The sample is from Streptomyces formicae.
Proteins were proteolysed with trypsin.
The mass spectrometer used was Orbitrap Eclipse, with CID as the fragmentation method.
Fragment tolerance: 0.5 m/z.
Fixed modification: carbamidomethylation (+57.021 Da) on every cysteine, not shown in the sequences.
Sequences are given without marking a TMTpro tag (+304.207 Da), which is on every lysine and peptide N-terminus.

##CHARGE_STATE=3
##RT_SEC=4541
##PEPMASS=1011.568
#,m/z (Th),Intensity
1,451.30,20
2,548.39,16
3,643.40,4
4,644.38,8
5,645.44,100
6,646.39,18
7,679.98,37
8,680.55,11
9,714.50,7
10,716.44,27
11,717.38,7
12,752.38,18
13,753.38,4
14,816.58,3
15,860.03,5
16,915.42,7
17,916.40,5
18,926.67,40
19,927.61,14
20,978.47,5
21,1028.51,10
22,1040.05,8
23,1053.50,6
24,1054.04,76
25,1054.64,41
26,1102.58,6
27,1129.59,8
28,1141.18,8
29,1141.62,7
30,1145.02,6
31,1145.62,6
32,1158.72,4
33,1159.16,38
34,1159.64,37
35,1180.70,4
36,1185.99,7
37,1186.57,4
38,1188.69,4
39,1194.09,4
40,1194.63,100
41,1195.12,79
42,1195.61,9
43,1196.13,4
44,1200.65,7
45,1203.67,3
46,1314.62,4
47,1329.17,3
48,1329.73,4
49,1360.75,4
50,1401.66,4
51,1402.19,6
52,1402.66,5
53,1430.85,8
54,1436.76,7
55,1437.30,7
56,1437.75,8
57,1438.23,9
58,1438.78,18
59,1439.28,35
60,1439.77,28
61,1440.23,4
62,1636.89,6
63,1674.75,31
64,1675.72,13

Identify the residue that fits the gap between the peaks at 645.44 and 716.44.
Peak-to-peak difference 71.00; matches alanine (A), residue mass 71.04.

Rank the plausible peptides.
AFNDYLTANSSADKPIAPPK
Conf.: firm

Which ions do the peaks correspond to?
y1 451.30, y2 548.39, y3 645.44, y3 iso1 646.39, y7^2+ 679.98, y4 716.44, y4 iso1 717.38, b4 752.38, b4 iso1 753.38, y10^2+ 816.58, y11^2+ 860.03, b5 915.42, b5 iso1 916.40, y6 926.67, y6 iso1 927.61, b6 1028.51, b14^2+ 1054.04, b15^2+ 1102.58, b7 1129.59, y16^2+ 1141.18, b16^2+ 1159.16, b17^2+ 1194.63, b8 1200.65, b9 1314.62, y19^2+ 1329.17, b10 1401.66, b13 1674.75, b13 iso1 1675.72

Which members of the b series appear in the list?
b4, b5, b6, b7, b8, b9, b10, b13, b14, b15, b16 and b17.

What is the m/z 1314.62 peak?
The peak at m/z 1314.62 comes from b9, that is, the first 9 residues (AFNDYLTAN), charge 1+.

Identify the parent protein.
5'-nucleotidase (KY5_3801c, A0A291QAT5), residues 586 to 605.

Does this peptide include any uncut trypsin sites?
Zero.